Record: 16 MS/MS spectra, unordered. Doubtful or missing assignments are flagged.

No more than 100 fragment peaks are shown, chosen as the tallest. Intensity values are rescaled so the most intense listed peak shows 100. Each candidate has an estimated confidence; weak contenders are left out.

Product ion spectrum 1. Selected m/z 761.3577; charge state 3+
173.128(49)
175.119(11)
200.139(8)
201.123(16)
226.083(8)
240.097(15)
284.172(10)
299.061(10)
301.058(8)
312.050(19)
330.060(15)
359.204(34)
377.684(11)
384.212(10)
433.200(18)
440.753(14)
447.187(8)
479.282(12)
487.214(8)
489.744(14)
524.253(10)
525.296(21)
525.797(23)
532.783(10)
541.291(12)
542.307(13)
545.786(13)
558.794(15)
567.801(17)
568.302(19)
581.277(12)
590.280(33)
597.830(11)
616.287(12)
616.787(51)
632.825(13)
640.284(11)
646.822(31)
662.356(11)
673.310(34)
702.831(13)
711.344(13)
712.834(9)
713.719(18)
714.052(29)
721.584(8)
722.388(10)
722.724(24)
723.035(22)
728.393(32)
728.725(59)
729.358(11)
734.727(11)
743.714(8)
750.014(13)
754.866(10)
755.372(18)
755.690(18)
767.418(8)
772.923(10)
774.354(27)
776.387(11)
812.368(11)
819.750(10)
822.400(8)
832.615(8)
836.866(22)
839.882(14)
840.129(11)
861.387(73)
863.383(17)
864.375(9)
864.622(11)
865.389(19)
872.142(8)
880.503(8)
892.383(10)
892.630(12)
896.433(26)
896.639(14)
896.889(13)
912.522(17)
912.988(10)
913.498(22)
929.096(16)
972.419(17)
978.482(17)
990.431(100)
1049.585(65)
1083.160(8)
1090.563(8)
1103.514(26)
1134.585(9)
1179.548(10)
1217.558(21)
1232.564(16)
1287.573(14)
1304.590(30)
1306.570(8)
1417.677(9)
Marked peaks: y10 990.431; y9 861.387; IS-CO internal 173.128; y7 673.310; b10++ 590.280; b11++ 646.822; y13 1304.590; y8 774.354; y11 1103.514; y12 1217.558; b7 865.389; b7++ 433.200; prec-NH3+++ 755.690; b8 978.482; y10-H2O 972.419; IS internal 201.123; b8-H3PO4++ 440.753; y13-NH3 1287.573; b8++ 489.744; b12++ 711.344; b12-NH3++ 702.831; b5-H3PO4 542.307; y6 616.287; b10-H3PO4++ 541.291; b10-H2O++ 581.277; b5 640.284; b12-H3PO4++ 662.356; b11-H3PO4++ 597.830; y2 284.172; b9-H2O++ 524.253; b7-H3PO4++ 384.212; b10 1179.548; b13++ 754.866; y14 1417.677; b7-H3PO4 767.418; b8-H3PO4 880.503
Proposed sequence: KRSST[+79.9663]PQISNIESTGSGGMHK
Probability: 40%
Also possible: KRSS[+79.9663]TPQISNIESTGSGGMHK (confidence 30%); KRS[+79.9663]STPQISNIESTGSGGMHK (confidence 30%)
Same sequence; the site is what is uncertain.

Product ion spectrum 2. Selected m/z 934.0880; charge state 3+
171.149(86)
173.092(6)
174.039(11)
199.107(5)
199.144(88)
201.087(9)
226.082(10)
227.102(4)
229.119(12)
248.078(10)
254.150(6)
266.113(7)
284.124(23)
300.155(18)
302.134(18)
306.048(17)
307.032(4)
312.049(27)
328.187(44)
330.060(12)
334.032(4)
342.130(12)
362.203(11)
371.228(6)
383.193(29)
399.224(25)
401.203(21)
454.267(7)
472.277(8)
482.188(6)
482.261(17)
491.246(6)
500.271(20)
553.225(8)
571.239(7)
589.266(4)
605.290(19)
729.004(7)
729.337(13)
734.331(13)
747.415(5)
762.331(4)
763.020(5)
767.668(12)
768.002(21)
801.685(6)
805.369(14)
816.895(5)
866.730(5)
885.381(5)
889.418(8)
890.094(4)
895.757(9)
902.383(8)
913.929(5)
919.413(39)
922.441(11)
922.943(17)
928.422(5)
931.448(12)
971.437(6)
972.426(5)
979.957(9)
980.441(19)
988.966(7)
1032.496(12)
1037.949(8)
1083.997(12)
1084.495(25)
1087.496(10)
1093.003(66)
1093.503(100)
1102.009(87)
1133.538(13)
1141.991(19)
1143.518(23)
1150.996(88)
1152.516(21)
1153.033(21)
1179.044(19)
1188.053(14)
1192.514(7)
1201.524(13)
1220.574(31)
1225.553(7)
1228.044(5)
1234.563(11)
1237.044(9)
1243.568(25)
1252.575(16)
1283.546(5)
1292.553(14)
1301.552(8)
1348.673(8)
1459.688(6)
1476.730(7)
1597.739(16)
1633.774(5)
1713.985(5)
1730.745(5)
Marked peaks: b2 199.144; y21++ 1150.996; y21-H3PO4++ 1102.009; a2 171.149; b3 328.187; y8 919.413; y11 1220.574; b4 399.224; EAT-H2O internal 284.124; VEAT internal 401.203; b5 500.271; y18++ 980.441; y5 605.290; y21-H2O++ 1141.991; VEA internal 300.155; EAT internal 302.134; b5-H2O 482.261; y24-H3PO4++ 1252.575; y24-H2O++ 1292.553; y7 805.369; y23-H3PO4++ 1188.053; y22++ 1201.524; y6 734.331; y10 1133.538; PED internal 342.130; VE internal 229.119; y18-H3PO4++ 931.448; y9 1032.496; y3 362.203; EA internal 201.087; y23++ 1237.044; y19++ 1037.949; y24++ 1301.552; a5 472.277; y12 1348.673; y8-NH3 902.383; y22-H2O++ 1192.514; y19-H3PO4++ 988.966; PEDGTA internal 571.239; y13 1476.730; y18-H2O++ 971.437; a4 371.228; y4 491.246; y3-NH3++ 173.092; y15 1730.745; prec-NH3+++ 928.422; y15-H3PO4++ 816.895; TP internal 199.107; PE internal 227.102
Proposed sequence: VVEATPEDGTASS[+79.9663]QKSTINAENENTK
Probability: 50%
Also possible: VVEATPEDGTAS[+79.9663]SQKSTINAENENTK (confidence 45%)
Same sequence; the site is what is uncertain.

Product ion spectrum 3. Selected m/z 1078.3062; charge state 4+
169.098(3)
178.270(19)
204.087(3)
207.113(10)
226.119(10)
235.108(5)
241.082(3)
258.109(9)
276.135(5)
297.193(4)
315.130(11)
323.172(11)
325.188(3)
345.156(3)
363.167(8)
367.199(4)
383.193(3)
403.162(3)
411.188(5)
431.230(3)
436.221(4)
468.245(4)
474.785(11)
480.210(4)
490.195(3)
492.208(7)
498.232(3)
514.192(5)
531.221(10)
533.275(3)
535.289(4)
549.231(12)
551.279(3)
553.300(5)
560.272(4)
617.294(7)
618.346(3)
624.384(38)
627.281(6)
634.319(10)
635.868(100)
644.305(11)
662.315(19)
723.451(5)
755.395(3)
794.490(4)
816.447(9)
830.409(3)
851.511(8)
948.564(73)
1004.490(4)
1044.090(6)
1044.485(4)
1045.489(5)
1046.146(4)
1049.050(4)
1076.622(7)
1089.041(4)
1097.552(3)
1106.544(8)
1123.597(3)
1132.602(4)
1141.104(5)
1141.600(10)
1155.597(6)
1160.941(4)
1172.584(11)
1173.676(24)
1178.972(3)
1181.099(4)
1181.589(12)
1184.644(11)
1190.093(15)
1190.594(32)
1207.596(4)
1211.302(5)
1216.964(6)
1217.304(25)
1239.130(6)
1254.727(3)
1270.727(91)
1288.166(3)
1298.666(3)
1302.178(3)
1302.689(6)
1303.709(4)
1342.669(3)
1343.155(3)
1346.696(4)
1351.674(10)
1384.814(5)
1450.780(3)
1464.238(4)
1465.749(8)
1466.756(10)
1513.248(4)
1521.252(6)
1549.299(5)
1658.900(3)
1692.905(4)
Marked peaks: nothing assigned
Proposed sequence: none found

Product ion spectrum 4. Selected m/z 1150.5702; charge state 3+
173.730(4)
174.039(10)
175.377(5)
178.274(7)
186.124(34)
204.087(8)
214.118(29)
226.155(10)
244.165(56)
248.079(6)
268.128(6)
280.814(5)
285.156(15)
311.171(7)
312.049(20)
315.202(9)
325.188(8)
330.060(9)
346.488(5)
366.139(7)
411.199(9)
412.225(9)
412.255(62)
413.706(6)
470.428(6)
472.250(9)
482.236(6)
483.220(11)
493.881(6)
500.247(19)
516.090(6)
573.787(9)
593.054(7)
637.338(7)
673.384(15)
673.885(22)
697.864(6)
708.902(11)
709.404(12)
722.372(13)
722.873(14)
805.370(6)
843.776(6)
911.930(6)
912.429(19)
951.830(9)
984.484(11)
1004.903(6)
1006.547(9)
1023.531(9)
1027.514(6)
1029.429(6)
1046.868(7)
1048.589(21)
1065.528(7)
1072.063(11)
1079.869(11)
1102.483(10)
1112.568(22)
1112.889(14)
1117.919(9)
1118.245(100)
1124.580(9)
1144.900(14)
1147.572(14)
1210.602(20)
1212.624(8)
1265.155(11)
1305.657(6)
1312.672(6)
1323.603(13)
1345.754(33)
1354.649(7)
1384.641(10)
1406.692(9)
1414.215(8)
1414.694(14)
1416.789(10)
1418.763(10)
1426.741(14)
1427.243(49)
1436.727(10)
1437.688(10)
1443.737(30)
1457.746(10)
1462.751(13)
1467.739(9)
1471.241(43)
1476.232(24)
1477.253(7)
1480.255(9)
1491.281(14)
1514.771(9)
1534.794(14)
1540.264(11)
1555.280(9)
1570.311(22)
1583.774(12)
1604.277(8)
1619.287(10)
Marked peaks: y4 412.255; y2 244.165; a2 186.124; y13-H3PO4 1345.754; y13 1443.737; b2 214.118; y31+++ 1112.568; y13-H3PO4++ 13C 673.885; y10-H3PO4 1048.589; b12 1210.602; b6 500.247; b3 285.156; y13-H3PO4++ 673.384; y31+++ 13C 1112.889; y13++ 13C 722.873; prec-NH3+++ 1144.900; y13++ 722.372; y14-H3PO4++ 13C 709.404; b6-NH3 483.220; y14-H3PO4++ 708.902; y2-H2O 226.155; y14-H3PO4 1416.789; y10++ 573.787; a6 472.250; b5-H2O 411.199; y14 1514.771; prec-H3PO4+++ 1117.919; y3 315.202; NSIP internal 412.225; PVQ internal 325.188; b6-H2O 482.236; b3-NH3 268.128; b17++ 911.930
Proposed sequence: NVASGAPVQKEEPEQEEIAPSLPS[+79.9663]RNSIPAPK
Probability: 50%
Also possible: NVASGAPVQKEEPEQEEIAPSLPSRNS[+79.9663]IPAPK (confidence 45%)
Same sequence; the site is what is uncertain.

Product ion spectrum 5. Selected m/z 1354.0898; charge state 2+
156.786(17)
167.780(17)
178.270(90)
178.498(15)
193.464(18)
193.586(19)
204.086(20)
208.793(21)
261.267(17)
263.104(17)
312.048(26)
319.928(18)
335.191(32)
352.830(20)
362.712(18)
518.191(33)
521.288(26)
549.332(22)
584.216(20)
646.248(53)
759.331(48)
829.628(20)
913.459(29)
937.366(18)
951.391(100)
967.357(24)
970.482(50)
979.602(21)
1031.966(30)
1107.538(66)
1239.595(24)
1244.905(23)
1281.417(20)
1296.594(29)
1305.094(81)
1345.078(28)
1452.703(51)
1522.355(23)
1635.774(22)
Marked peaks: nothing assigned
Proposed sequence: unassigned

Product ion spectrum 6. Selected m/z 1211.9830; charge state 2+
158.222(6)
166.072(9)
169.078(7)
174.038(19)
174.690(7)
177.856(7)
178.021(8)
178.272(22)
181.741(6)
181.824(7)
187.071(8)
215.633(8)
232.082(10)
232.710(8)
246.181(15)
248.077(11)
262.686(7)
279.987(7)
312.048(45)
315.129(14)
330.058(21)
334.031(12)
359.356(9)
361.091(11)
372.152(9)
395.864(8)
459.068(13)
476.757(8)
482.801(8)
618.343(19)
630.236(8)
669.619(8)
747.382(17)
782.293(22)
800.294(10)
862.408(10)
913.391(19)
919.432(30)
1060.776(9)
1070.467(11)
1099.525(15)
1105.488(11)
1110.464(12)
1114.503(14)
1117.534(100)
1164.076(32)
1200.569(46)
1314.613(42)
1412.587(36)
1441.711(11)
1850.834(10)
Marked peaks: y11 1117.534; y12-H3PO4 1200.569; y13-H3PO4 1314.613; y13 1412.587; y9 919.432; b9-H3PO4 913.391; y6 618.343; y7 747.382; y2 246.181; y11-H2O 1099.525; b3 315.129; y8 862.408; b4 372.152; b6 630.236; b2 187.071
Proposed sequence: DAQGEES[+79.9663]TINT[+79.9663]PTGDESGEVVK
Probability: 90%
Also possible: DAQGEEST[+79.9663]INT[+79.9663]PTGDESGEVVK (confidence 5%)
Same sequence; the site is what is uncertain.

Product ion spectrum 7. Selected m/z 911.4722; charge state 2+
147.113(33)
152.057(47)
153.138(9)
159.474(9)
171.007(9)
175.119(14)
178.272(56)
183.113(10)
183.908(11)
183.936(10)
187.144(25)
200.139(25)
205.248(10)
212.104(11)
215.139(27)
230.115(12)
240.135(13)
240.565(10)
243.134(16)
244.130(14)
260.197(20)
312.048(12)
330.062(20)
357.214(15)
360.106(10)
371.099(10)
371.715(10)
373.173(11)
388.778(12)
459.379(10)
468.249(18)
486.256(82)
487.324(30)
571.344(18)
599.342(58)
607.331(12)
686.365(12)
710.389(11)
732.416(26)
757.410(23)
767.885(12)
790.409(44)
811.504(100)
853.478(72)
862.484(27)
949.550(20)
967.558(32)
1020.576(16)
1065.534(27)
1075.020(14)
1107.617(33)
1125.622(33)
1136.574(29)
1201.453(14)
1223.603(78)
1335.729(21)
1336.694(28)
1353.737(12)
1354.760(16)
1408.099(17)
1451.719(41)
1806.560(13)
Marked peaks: y8 811.504; b4 486.256; y12 1223.603; b5 599.342; y15++ 790.409; y14 1451.719; y1 147.113; y12-H3PO4 1125.622; y10-H3PO4 967.558; y5 487.324; y11 1136.574; y13 1336.694; a2 215.139; y10 1065.534; prec-H3PO4++ 862.484; b7 757.410; y2 260.197; b4-H2O 468.249; a5 571.344; y14-H3PO4 13C 1354.760; b2 243.134; KDI internal 357.214; KD internal 244.130; y14-H3PO4 1353.737; EKD internal 373.173; PN internal 212.104
Proposed sequence: LEKDISASS[+79.9663]PNLGGILK
Probability: 85%
Also possible: LEKDISAS[+79.9663]SPNLGGILK (confidence 15%)
Same sequence; the site is what is uncertain.

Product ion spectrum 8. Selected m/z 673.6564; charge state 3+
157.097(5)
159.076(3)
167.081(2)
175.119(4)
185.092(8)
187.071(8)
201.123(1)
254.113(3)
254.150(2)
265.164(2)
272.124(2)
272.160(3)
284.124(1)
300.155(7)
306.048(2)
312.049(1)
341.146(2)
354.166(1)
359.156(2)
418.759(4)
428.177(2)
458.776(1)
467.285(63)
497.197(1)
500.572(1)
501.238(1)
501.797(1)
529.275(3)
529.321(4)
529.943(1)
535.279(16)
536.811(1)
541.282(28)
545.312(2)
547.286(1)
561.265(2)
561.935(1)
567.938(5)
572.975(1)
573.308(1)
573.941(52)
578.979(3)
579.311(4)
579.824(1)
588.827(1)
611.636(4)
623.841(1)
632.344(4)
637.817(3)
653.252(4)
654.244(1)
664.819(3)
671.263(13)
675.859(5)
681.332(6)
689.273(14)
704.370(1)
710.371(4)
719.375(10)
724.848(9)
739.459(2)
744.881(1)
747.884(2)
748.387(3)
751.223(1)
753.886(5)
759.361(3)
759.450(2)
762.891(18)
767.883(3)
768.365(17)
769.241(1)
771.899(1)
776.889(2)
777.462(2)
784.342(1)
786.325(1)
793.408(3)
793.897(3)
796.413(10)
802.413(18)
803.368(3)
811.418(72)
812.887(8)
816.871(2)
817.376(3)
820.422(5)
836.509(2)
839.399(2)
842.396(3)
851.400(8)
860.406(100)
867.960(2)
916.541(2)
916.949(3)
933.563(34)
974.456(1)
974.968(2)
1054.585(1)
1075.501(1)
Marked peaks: y16++ 860.406; y16-H3PO4++ 811.418; y8++ 467.285; y16+++ 573.941; y8 933.563; y15-H3PO4++ 762.891; y14++ 768.365; y14-H3PO4++ 719.375; y13++ 724.848; y16-H2O++ 851.400; b2 187.071; PS internal 185.092; b3 300.155; y12++ 681.332; PS-CO internal 157.097; y13-H3PO4++ 675.859; y12-H3PO4++ 632.344; y4 529.321; y17+++ 611.636; y1 175.119; y7++ 418.759; PSS-H2O internal 254.113; y17++ 916.949; y14-H2O++ 759.361; a3 272.160; y11++ 637.817; y15-NH3++ 803.368; a2 159.076; y6 739.459; y8-NH3 916.541; y7 836.509; y10-H3PO4++ 545.312; y17-H3PO4++ 867.960; PSS internal 272.124; y4++ 265.164; PSSS internal 359.156; PS-H2O internal 167.081; y18++ 13C 974.968; y9-H3PO4++ 501.797; y11-H3PO4++ 588.827; y8-NH3++ 458.776; y18++ 974.456
Proposed sequence: ADIPSSSSSSS[+79.9663]PPPLPTRR
Probability: 95%

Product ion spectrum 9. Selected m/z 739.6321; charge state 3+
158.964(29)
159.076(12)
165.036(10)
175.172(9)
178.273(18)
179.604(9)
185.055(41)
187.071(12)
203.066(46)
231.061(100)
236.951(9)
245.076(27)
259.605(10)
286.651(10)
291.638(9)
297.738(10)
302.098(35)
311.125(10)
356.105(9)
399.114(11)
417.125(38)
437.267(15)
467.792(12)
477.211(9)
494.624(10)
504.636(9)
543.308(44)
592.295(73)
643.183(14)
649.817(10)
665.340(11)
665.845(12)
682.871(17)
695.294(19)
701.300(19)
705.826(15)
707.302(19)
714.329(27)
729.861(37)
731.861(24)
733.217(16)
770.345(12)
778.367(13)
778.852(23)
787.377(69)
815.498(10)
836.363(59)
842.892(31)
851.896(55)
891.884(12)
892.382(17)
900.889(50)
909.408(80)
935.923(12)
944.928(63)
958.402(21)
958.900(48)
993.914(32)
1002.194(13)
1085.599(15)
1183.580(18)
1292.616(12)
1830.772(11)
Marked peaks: b2 231.061; y16-H3PO4++ 909.408; y10++ 592.295; y14-H3PO4++ 787.377; y17-H3PO4++ 944.928; y14++ 836.363; y15-H3PO4++ 851.896; y15++ 900.889; a2 203.066; y10-H3PO4++ 543.308; b4 417.125; y13-H3PO4++ 729.861; b3 302.098; y17++ 993.914; DE internal 245.076; y12++ 714.329; y13++ 778.852; y16++ 958.402; y10 1183.580; y15-H2O++ 13C 892.382; y8-H3PO4++ 437.267; y10-H3PO4 1085.599; b6-H2O 643.183; DA internal 187.071; y12-H3PO4++ 13C 665.845; y13-NH3++ 770.345; y15-H2O++ 891.884; DA-CO internal 159.076; y12-H3PO4++ 665.340; b4-H2O 399.114
Proposed sequence: DDADEDEEDPDT[+79.9663]RSSGKKK
Probability: 65%
Also possible: DDADEDEEDPDTRS[+79.9663]SGKKK (confidence 15%); DDADEDEEDPDTRSS[+79.9663]GKKK (confidence 15%)
Same sequence; the site is what is uncertain.

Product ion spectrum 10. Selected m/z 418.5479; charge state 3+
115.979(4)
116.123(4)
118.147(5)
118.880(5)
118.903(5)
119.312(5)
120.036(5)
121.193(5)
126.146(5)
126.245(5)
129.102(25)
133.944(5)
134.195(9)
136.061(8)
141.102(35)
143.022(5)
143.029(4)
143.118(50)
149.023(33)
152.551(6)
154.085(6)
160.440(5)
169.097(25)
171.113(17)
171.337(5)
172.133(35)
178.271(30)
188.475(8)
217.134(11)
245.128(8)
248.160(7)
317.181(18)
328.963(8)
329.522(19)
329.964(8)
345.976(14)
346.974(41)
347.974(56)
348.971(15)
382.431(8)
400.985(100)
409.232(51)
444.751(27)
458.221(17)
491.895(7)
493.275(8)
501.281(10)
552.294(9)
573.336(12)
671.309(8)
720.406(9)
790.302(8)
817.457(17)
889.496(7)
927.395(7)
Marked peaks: y8-H3PO4++ 409.232; a2 143.118; y9-H3PO4++ 444.751; y1-H2O 129.102; y3-H3PO4 317.181; y8++ 458.221; y8-H3PO4 817.457; b2 171.113; y6-H3PO4 573.336; PFGAK internal 501.281; y7-H3PO4 720.406; y10-H3PO4++ 493.275; y6 671.309; y2 248.160
Proposed sequence: VAPAPFGAKS[+79.9663]TK
Probability: 90%
Also possible: VAPAPFGAKST[+79.9663]K (confidence 5%)
Same sequence; the site is what is uncertain.

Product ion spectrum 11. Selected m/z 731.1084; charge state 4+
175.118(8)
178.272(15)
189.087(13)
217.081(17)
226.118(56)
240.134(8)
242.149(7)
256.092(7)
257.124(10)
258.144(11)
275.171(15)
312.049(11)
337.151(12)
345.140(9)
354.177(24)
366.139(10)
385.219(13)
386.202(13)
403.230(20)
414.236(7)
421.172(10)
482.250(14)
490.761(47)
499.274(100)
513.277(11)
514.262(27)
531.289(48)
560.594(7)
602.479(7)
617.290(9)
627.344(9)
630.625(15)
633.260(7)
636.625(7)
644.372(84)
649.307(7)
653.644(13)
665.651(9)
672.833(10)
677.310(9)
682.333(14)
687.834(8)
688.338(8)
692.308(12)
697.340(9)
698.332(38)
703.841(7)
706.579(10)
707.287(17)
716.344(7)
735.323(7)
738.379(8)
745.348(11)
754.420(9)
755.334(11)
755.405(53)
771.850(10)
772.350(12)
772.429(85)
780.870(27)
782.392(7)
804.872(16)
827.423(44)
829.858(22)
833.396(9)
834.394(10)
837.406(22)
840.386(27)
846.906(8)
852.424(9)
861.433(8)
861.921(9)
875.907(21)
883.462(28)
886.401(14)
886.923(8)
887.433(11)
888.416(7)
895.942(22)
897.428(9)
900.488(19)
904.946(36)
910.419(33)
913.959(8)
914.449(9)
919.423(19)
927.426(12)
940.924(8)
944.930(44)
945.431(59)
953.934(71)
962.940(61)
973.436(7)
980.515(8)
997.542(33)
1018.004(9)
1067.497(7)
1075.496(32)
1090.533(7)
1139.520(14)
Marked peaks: y8++ 499.274; y6 772.429; y5 644.372; b18-H2O++ 953.934; b18++ 962.940; PQ internal 226.118; y6-NH3 755.405; y4 531.289; y8-NH3++ 490.761; b17-H2O++ 910.419; y8 997.542; b20++ 1075.496; y7-NH3 883.462; b15++ 840.386; y4-NH3 514.262; PQQ internal 354.177; b16++ 875.907; y3 403.230; b17++ 919.423; y7 900.488; b2 217.081; b14++ 804.872; y2 275.171; b21++ 1139.520; y3-NH3 386.202; a2 189.087; y3-H2O 385.219; b13++ 755.334; y4-H2O 513.277; y2-NH3 258.144; QQ internal 257.124; b3 345.140; y5-NH3 627.344; y14-H2O++ 754.420; b18-H3PO4++ 13C 914.449; y8-NH3 980.515; b18-H3PO4++ 913.959; b15+++ 560.594; QL internal 242.149; b21-H3PO4++ 1090.533
Proposed sequence: SEQSSSS[+79.9663]PKRNQLVAASSPQQLQQQK
Probability: 45%
Also possible: SEQS[+79.9663]SSSPKRNQLVAASSPQQLQQQK (confidence 20%); SEQSS[+79.9663]SSPKRNQLVAASSPQQLQQQK (confidence 20%); SEQSSS[+79.9663]SPKRNQLVAASSPQQLQQQK (confidence 10%)
Same sequence; the site is what is uncertain.

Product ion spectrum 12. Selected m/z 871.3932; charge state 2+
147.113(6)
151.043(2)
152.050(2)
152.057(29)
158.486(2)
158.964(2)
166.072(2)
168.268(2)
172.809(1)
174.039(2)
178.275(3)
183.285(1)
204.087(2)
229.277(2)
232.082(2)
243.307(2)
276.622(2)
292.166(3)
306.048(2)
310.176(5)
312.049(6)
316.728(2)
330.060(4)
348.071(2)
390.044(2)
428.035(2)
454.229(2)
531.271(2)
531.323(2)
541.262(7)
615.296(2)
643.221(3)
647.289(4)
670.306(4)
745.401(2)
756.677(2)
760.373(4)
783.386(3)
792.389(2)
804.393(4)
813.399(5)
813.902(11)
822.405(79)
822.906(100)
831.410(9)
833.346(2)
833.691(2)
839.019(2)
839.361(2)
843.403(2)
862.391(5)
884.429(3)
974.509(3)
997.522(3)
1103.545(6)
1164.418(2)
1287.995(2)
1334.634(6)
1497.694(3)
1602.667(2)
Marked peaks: prec-H3PO4++ 13C 822.906; prec-H3PO4++ 822.405; y5 541.262; b11-H3PO4 1103.545; y1 147.113; b14-H3PO4 1334.634; y2 310.176; prec-H2O++ 862.391; b8-H3PO4 760.373; y6 670.306; b7-H3PO4 647.289; y8 884.429; y2-H2O 292.166; b15-H3PO4 1497.694; y7 783.386; b10-H3PO4 974.509; y9 997.522; y4 454.229
Proposed sequence: GSYRGGS[+79.9663]ITLESGSYK
Probability: 70%
Also possible: GS[+79.9663]YRGGSITLESGSYK (confidence 25%)
Same sequence; the site is what is uncertain.

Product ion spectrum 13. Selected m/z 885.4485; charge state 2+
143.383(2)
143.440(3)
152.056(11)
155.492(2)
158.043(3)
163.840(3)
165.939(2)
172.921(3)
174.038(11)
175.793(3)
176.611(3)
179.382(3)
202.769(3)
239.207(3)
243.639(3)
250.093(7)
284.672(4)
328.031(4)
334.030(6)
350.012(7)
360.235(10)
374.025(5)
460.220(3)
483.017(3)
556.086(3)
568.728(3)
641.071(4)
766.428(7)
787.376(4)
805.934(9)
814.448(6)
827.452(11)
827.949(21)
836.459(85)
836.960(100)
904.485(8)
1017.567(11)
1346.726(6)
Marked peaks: nothing assigned
Proposed sequence: unidentified

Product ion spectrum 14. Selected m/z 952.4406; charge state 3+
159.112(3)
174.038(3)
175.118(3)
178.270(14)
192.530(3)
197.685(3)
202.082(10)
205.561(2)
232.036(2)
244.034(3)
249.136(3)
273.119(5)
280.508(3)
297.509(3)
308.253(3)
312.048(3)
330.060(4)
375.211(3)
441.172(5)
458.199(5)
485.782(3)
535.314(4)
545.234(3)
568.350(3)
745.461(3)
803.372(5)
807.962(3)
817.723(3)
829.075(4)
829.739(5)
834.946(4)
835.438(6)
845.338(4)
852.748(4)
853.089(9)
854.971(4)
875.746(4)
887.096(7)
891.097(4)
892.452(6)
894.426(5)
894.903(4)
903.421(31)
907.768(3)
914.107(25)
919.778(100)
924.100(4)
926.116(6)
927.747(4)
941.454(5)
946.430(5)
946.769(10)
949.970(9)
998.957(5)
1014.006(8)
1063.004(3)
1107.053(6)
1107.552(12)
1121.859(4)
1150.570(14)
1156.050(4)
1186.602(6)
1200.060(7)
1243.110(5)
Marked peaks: nothing assigned
Proposed sequence: unidentified

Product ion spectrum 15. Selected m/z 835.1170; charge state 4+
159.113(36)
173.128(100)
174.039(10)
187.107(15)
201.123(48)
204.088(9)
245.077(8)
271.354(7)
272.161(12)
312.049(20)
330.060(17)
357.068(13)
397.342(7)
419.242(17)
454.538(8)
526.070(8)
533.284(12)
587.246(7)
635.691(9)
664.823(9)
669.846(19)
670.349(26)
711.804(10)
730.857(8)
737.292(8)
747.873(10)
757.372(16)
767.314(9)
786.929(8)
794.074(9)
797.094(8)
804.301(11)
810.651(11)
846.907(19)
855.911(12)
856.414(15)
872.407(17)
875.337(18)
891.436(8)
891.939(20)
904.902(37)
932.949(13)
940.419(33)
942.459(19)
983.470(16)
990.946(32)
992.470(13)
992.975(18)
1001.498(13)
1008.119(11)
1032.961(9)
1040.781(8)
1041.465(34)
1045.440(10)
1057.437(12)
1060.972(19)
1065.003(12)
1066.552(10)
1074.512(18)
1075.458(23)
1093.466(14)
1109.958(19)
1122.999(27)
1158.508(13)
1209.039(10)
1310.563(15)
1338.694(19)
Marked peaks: a2 173.128; b2 201.123; y15++ 904.902; y18++ 1041.465; y16++ 940.419; y17++ 990.946; y19++ 1122.999; y5 670.349; b12-H2O 1075.458; y11 1338.694; y11++ 669.846; y18-H3PO4++ 13C 992.975; y3 419.242; y7 872.407; y6 757.372; y8-NH3 983.470; y15-H3PO4++ 13C 856.414; b12 1093.466; y18-H3PO4++ 992.470; y20++ 1158.508; y15-H3PO4++ 855.911; b3 272.161; y4 533.284; y21++ 1209.039; y13-H3PO4++ 747.873; y18-NH3++ 1032.961; y16-H3PO4++ 891.436
Proposed sequence: SIAGTDSSDSTAYTTASESS[+79.9663]PQLKDSHNPFR
Probability: 70%
Also possible: SIAGTDSSDSTAYTTASES[+79.9663]SPQLKDSHNPFR (confidence 25%)
Same sequence; the site is what is uncertain.

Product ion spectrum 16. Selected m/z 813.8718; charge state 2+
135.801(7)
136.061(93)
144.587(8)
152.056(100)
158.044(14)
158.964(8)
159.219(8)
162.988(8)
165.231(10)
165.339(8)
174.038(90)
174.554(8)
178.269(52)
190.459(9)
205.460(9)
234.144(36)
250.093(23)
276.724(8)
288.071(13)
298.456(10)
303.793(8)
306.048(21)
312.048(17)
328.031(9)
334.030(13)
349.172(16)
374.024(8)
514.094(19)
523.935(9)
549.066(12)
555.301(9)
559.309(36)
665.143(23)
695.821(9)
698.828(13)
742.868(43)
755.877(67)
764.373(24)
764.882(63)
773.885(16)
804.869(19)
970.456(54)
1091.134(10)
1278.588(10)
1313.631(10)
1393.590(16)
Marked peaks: nothing assigned
Proposed sequence: not identified

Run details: The study covers Saccharomyces cerevisiae and Homo sapiens. Spectra from Orbitrap Fusion Lumos.